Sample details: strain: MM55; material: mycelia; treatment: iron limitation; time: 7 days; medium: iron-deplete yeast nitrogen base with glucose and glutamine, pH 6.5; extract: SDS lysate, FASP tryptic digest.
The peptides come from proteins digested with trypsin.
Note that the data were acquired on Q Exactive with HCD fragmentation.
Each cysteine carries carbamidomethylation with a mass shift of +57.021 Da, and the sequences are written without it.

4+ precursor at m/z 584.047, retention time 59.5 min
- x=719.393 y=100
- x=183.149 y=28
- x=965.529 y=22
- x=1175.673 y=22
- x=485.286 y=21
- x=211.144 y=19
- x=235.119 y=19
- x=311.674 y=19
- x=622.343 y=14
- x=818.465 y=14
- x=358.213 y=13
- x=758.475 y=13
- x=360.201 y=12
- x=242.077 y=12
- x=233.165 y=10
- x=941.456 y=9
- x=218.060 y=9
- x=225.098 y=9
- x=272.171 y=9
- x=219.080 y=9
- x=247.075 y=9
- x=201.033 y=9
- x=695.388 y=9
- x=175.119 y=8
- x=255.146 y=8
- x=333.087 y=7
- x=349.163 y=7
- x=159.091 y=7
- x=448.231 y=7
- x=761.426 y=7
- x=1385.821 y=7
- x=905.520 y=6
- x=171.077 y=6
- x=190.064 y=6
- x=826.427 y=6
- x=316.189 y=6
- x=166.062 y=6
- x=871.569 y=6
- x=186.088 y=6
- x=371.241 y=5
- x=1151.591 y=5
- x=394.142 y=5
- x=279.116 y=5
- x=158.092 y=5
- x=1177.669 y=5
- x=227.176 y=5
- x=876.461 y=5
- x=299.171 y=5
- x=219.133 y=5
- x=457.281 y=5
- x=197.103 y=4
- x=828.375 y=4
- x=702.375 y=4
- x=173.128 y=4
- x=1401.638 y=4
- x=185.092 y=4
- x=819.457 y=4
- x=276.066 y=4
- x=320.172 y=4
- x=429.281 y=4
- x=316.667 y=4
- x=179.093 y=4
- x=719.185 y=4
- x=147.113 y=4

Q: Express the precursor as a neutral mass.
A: Taking the proton mass 1.00728 off the m/z and then multiplying by 4 gives 2332.159 Da.

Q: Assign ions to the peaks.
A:
| m/z | ion |
|---|---|
| 175.119 | y1 |
| 272.171 | y2 |
| 371.241 | y3 |
| 485.286 | y4 |
| 622.343 | y5 |
| 311.674 | y5++ |
| 719.393 | y6 |
| 360.201 | y6++ |
| 818.465 | y7 |
| 965.529 | y8 |
| 1175.673 | y10 |
| 1385.821 | y12 |
| 218.060 | b2 |
| 333.087 | b3 |
| 158.092 | y1-NH3 |
| 255.146 | y2-NH3 |
| 702.375 | y6-NH3 |
| 190.064 | a2 |
| 183.149 | PI-CO internal |
| 197.103 | SH-CO internal |
| 211.144 | PI internal |
| 219.080 | DM-CO internal |
| 225.098 | SH internal |
| 235.119 | HP internal |
| 247.075 | DM internal |
| 276.066 | CD internal |
| 279.116 | MF internal |
| 349.163 | PHN internal |
| 358.213 | PIF internal |
| 394.142 | DMF internal |
| 448.231 | VPHN internal |
| 457.281 | PIFV internal |

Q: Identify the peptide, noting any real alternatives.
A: GCDMFISHPIPIFVPHNVPR
Confidence: near certain

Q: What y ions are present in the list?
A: y1, y2, y3, y4, y5, y6, y7, y8, y10 and y12.

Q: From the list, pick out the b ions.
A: b2 and b3.

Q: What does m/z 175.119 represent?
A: The ion y1 gives the peak at m/z 175.119; it corresponds to the last residue (R), charge 1+.

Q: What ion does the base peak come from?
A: m/z 719.393 is labelled y6, which refers to the last 6 residues (PHNVPR), charge 1+.